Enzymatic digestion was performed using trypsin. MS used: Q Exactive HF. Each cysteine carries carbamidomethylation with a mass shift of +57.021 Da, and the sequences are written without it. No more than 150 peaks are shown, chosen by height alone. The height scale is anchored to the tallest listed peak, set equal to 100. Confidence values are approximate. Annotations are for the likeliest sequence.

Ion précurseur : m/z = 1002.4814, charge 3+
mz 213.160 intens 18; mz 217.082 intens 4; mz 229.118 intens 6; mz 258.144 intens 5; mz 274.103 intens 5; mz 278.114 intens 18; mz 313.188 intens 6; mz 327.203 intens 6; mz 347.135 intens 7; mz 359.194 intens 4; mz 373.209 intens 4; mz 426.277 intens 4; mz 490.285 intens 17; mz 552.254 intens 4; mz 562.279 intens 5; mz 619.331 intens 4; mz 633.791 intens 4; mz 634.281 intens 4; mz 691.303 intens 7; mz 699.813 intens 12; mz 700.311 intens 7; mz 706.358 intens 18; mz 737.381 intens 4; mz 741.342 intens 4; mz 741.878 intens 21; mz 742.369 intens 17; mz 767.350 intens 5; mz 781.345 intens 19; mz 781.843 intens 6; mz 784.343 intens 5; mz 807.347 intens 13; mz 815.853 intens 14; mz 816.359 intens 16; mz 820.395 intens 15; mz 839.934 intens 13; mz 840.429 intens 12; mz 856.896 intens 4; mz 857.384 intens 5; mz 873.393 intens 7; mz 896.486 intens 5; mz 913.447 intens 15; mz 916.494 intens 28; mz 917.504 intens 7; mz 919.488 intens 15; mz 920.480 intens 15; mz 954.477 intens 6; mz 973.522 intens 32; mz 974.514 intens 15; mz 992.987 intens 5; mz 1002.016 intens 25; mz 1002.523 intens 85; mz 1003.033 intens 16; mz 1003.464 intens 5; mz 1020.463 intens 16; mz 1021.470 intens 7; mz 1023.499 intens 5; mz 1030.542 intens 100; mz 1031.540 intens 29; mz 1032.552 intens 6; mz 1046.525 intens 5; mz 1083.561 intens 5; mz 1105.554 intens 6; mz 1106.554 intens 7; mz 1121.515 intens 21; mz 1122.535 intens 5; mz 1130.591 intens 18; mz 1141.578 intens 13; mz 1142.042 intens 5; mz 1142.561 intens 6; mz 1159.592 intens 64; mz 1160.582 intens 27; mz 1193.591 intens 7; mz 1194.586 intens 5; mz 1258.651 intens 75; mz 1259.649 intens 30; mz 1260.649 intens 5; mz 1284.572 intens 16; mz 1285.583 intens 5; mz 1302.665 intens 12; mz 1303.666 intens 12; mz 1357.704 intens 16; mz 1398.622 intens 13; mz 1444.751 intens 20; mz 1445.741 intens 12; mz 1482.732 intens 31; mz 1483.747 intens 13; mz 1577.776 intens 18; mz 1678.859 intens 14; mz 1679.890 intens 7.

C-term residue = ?
K (lysine).

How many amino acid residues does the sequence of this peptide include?
A total of 27 residues.

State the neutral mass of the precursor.
3004.422 Da; that is (m/z − 1.00728) times 3.

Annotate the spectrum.
490.285 y4, 619.331 y5, 706.358 y6, 916.494 y8, 973.522 y9, 1030.542 y10, 1159.592 y11, 1258.651 y12, 1357.704 y13, 1444.751 y14, 217.082 b2, 274.103 b3, 873.393 b8, 1020.463 b9, 1121.515 b10, 1284.572 b11, 1398.622 b12, 699.813 b12++, 781.345 b13++, 258.144 y2-H2O, 1141.578 y11-H2O, 1142.561 y11-NH3, 741.342 b7-H2O, 552.254 b10-H2O++, 633.791 b11-H2O++, 634.281 b11-NH3++, 691.303 b12-NH3++, 815.853 b14-H2O++, 229.118 internal LD, 278.114 internal YN, 700.311 b12++ 13C, 781.843 b13++ 13C, 816.359 b14-H2O++ 13C, 917.504 y8 13C, 1021.470 b9 13C, 1031.540 y10 13C, 1032.552 y10 13C2, 1259.649 y12 13C, 1260.649 y12 13C2, 1285.583 b11 13C

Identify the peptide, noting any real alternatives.
TDGLDKENFTYNYSVVEGGPLSETLEK
How sure: secure, 99%
Next best: none

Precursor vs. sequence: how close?
The m/z should be 1002.4803 in theory, so the error is +1.1 ppm.